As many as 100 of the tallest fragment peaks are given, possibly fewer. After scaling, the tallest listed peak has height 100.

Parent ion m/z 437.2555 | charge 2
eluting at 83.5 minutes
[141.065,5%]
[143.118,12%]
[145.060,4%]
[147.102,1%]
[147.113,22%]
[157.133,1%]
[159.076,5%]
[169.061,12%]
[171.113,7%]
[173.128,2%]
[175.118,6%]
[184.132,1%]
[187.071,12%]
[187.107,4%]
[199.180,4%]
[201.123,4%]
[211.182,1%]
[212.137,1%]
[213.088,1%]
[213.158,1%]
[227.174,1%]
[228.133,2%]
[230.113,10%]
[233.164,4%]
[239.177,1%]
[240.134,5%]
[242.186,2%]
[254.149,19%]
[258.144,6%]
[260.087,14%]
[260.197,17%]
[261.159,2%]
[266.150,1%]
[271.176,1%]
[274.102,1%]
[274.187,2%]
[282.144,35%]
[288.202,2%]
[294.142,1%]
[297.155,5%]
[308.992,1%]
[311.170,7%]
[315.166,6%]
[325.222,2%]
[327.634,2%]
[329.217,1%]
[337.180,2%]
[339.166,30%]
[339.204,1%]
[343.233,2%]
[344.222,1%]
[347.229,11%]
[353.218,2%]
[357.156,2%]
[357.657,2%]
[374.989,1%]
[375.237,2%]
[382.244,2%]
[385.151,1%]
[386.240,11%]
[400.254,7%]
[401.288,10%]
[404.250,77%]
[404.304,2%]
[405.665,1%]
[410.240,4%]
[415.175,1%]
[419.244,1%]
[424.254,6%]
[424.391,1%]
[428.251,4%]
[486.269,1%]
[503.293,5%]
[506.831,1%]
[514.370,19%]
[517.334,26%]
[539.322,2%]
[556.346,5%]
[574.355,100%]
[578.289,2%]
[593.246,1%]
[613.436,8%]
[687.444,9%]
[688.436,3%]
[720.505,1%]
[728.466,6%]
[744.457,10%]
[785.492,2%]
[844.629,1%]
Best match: EGLGLGSLK
Reliability: 99%
Close rivals: nothing close
PTMs: none
Cleavages seen: 8 of 8
Measured neutral mass: 872.496 Da
Annotation:
147.113 y1
260.197 y2
347.229 y3
404.250 y4
517.334 y5
574.355 y6
687.444 y7
344.222 y7++
744.457 y8
187.071 b2
242.186 y2-H2O
329.217 y3-H2O
386.240 y4-H2O
556.346 y6-H2O
169.061 b2-H2O
282.144 b3-H2O
339.166 b4-H2O
159.076 a2
428.251 prec-H2O++
143.118 GL-CO internal
145.060 GS internal
171.113 GL internal
173.128 SL-CO internal
201.123 SL internal
228.133 GLG internal
240.134 LGS-H2O internal
258.144 LGS internal
315.166 GLGS internal

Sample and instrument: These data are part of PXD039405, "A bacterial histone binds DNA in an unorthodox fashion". Sample details: organism: Bdellovibrio bacteriovorus; material: cells; extract: whole cell extract; method: Q Exactive, HCD, 120 min gradient. Digestion enzyme: trypsin. Tandem mass spectra were obtained by HCD.